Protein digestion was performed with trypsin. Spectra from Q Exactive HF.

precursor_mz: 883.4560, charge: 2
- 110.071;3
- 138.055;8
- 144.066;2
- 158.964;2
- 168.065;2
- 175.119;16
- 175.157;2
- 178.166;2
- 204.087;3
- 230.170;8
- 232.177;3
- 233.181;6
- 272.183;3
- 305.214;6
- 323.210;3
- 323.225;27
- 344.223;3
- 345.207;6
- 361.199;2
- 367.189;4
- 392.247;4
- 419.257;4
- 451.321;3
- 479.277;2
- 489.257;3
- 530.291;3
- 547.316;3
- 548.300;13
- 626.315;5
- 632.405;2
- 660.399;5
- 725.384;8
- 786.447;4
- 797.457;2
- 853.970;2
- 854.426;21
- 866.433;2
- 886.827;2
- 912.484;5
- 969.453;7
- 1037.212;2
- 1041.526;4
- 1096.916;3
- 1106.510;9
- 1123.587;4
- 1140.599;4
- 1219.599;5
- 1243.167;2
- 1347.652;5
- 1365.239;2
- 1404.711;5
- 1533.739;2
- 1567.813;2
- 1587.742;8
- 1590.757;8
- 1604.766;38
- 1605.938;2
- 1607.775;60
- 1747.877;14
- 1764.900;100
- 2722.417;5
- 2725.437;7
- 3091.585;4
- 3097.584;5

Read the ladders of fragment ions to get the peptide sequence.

Precursor at m/z 883.4560 and 2+, hence neutral mass 1764.897 Da.

The y ions, taken from the C-terminus, build up from water plus a proton (19.018):
y1 175.119: +156.101 = R
y2 361.199: +186.080 = W
y3 489.257: +128.058 = Q
y4 626.315: +137.058 = H
y5 725.384: +99.069 = V
y6 854.426: +129.042 = E
y7 969.453: +115.027 = D
y8 1106.510: +137.057 = H
y9 1219.599: +113.089 = L/I
y10 1347.652: +128.053 = Q
Step from the final y ion to the whole peptide (MH+): 418.25 = N with the terminal +304.21

Here is the b series, read from the N-terminus and starting from a proton (1.007):
b1 419.257: +418.250 = N with the terminal +304.21
b2 547.316: +128.059 = Q
b3 660.399: +113.083 = L/I
b4 797.457: +137.058 = H
b5 912.484: +115.027 = D
b6 1041.526: +129.042 = E
b7 1140.599: +99.073 = V

Peptide: (+304.21)-NQLHDEVHQWR | calculated mass: 1764.898 Da. Note that the steps do not separate L from I.

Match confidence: 99%
Peaks accounted for: immonium H = 110.071 | y1 = 175.119 | intact tag = 305.214 | y2 = 361.199 | b1 = 419.257 | y3 = 489.257 | b2-17 = 530.291 | b2 = 547.316 | y4 = 626.315 | a3 = 632.405 | b3 = 660.399 | y5 = 725.384 | b4 = 797.457 | y6 = 854.426 | b5 = 912.484 | y7 = 969.453 | b6 = 1041.526 | y8 = 1106.510 | b7 = 1140.599 | y9 = 1219.599 | y10 = 1347.652